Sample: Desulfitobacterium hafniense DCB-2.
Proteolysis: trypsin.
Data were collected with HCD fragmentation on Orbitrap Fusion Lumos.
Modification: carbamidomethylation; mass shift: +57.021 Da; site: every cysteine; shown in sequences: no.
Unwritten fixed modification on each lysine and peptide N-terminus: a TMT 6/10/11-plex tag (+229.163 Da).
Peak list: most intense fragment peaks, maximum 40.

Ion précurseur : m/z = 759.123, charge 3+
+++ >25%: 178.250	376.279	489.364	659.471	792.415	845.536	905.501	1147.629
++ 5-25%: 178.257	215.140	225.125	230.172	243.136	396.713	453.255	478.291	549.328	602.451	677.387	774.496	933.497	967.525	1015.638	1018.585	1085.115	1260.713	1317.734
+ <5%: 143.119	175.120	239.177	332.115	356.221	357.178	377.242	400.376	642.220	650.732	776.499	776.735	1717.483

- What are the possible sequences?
  FTAQDLLELGIADGIIK (0.99)

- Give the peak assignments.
  792.415: b(5) | 905.501: b(6) | 489.364: y(2) | 376.279: y(1) | 1147.629: b(8) | 659.471: y(4) | 845.536: y(6) | 1018.585: b(7) | 774.496: y(5) | 230.172: intact tag | 677.387: b(4) | 243.136: int(LE) | 549.328: b(3) | 1317.734: b(10) | 1015.638: y(8) | 478.291: b(2) | 602.451: y(3) | 1260.713: b(9) | 225.125: int(LE-H2O) | 215.140: int(LE-CO) | 356.221: int(LLE) | 377.242: b(1) | 357.178: int(QDL)

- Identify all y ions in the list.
  y1, y2, y3, y4, y5, y6 and y8.

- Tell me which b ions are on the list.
  b1, b2, b3, b4, b5, b6, b7, b8, b9 and b10.